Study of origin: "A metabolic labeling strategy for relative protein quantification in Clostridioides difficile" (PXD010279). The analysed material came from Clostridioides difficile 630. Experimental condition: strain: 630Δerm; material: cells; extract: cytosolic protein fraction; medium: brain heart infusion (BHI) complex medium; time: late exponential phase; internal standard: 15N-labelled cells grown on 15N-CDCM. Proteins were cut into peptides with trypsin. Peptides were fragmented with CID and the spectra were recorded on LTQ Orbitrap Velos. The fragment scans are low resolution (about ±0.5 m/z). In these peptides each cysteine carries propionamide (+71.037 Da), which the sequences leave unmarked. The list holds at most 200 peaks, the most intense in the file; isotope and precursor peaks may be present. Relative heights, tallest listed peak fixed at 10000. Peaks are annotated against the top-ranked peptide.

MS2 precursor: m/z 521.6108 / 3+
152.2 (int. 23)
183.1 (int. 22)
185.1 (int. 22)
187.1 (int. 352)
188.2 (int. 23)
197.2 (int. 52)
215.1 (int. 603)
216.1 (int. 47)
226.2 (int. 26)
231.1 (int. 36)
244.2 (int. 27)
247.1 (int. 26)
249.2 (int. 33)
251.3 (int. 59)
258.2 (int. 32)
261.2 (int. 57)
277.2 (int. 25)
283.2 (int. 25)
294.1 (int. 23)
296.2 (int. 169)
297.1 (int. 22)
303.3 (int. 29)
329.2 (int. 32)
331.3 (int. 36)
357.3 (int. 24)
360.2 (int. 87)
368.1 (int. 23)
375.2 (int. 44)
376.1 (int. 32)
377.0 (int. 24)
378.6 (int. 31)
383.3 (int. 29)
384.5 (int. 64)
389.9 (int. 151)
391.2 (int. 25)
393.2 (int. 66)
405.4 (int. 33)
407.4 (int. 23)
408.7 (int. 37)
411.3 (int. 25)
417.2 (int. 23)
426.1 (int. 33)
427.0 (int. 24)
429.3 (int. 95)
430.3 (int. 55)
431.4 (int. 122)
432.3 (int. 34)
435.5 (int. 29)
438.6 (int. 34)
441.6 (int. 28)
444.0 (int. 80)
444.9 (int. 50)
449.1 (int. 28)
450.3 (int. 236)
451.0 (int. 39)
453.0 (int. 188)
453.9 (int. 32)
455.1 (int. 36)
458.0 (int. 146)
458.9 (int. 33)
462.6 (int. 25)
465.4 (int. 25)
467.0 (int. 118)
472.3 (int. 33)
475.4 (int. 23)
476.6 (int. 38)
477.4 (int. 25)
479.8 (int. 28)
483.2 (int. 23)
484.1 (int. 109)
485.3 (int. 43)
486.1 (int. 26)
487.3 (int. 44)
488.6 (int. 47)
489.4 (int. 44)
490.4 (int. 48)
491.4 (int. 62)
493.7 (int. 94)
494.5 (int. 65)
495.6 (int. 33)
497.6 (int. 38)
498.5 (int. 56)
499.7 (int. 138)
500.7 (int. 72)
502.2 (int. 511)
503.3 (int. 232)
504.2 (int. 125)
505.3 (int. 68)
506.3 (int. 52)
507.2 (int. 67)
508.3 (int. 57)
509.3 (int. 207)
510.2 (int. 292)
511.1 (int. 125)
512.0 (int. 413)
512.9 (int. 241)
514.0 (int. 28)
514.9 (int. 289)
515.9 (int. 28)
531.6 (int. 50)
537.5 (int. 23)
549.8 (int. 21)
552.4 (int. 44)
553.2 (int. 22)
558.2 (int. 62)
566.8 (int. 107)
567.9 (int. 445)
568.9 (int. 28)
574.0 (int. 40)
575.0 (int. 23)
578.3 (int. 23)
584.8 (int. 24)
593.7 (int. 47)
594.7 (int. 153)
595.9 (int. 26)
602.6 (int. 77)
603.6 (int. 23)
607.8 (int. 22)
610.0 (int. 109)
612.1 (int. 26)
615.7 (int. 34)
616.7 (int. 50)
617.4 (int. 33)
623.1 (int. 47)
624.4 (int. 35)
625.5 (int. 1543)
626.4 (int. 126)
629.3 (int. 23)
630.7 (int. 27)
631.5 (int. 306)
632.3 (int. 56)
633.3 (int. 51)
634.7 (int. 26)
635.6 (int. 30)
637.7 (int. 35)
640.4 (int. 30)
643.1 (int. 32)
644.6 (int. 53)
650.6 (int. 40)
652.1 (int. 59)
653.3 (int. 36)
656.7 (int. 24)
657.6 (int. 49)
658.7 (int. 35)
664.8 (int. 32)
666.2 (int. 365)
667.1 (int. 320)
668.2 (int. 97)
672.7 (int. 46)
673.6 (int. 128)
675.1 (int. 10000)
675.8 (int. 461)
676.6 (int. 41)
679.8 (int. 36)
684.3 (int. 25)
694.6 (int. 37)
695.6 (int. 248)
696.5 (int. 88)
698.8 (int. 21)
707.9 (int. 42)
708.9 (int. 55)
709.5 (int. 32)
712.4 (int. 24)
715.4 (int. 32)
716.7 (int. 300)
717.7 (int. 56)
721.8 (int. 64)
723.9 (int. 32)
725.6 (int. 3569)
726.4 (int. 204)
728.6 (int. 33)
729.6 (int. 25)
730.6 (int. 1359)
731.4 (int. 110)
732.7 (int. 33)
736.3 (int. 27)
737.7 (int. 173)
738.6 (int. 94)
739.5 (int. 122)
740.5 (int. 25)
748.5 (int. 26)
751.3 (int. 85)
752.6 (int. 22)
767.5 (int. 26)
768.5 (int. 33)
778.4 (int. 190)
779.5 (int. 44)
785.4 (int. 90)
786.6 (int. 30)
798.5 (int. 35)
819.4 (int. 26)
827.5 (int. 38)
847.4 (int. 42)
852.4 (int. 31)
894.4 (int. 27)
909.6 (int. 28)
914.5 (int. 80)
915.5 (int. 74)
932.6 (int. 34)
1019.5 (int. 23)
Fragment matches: 502.2 y5, 631.5 y6, 567.9 y10(2+), 625.5 y11(2+), 675.1 y12(2+), 450.3 y12(3+), 725.6 y13(2+), 215.1 b2, 187.1 a2, 503.3 y5 iso1, 632.3 y6 iso1
Proposed peptide: ITVDNNKFEAAVNK
Confidence: firm
Modified residues: none
Chemical formula: C68H111N19O23
Mass error: +0.4 ppm
Intensity explained: 57%
Bond coverage: 6 of 13
Protein match: Trigger factor (tig, Q180E9)
Species: Clostridioides difficile
Precursor neutral mass: 1561.811 Da